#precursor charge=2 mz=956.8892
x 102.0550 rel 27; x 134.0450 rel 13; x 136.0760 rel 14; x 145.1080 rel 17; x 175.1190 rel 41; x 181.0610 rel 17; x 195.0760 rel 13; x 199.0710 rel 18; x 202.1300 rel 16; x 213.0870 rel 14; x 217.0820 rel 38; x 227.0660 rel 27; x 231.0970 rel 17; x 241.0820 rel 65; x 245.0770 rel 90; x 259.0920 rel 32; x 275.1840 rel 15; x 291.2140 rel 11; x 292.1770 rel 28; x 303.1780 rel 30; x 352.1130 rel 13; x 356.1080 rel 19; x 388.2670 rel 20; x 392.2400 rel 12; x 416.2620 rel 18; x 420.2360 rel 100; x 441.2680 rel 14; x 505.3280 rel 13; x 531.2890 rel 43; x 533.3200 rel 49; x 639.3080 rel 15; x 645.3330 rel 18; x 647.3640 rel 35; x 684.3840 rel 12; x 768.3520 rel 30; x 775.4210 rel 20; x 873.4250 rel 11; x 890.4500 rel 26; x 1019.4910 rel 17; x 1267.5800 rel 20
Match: (+144.10)-FQINQDEEEEEDED (0.99)
PTMs: an iTRAQ 4-plex tag on the N-terminus | Monoisotopic mass: 1911.7616 Da | Precursor mass error: +1.2 ppm | Share of listed intensity explained: 44% | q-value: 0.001 | From protein: Large ribosomal subunit protein eL22 (Rpl22, P67984) | Residues: 115-128 | Specificity: one end was not made by the enzyme | Order not shown by the fragments: E8-E13
Annotation: b2 = 420.2360, y2-H2O = 245.0770, b3 = 533.3200, b4 = 647.3640, b1 = 292.1770, imm E = 102.0550, b6 = 890.4500, b5 = 775.4210, whole tag = 145.1080, b7 = 1019.4910, y1 = 134.0450, a3 = 505.3280, a2 = 392.2400, b6-NH3 = 873.4250

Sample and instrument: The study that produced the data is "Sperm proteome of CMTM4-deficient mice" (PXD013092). Sample source (organism): Mus musculus. Recorded for this sample: material: sperm; itraq mix: Cmtm4 knockout and wild type. The enzyme used for digestion was trypsin. Data acquired on Q Exactive.